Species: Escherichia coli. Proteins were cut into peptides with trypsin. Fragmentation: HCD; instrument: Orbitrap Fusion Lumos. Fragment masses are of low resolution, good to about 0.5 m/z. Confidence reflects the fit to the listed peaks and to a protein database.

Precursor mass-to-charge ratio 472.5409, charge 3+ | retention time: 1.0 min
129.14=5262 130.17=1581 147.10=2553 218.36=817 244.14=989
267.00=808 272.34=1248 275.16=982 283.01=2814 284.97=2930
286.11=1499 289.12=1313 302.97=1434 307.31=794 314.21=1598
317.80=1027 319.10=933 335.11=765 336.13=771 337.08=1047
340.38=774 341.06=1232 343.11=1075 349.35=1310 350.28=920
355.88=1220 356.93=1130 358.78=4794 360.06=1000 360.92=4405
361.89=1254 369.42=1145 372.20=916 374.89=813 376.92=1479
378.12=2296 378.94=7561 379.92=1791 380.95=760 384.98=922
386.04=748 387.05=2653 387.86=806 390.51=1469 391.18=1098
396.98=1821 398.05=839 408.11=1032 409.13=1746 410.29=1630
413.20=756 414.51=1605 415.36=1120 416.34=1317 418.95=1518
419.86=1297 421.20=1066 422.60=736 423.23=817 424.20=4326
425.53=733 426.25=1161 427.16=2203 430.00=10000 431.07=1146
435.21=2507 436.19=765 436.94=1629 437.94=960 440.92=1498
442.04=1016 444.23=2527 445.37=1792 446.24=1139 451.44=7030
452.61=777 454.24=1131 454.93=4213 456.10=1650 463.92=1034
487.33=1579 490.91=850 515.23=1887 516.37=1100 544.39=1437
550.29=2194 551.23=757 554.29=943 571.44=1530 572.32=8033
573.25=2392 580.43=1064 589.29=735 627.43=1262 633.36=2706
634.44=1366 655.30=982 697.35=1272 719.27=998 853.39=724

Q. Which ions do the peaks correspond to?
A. 147.10 is y1 | 275.16 is y2 | 435.21 is y3 | 550.29 is y4 | 697.35 is y5 | 422.60 is y6 2+ | 451.44 is y7 2+ | 444.23 is b4 | 572.32 is b6 | 719.27 is b7 | 571.44 is b10 2+ | 129.14 is y1-H2O | 426.25 is b4-H2O | 427.16 is b4-NH3 | 515.23 is b5 or y9 2+ | 436.19 is y3 iso1 | 551.23 is y4 iso1 | 573.25 is b6 iso1

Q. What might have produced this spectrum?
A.
- ERTGAGM[+15.9949]M[+15.9949]DC[+57.0215]KK, secure, 99%

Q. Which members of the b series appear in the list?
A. b4, b6, b7 and b10.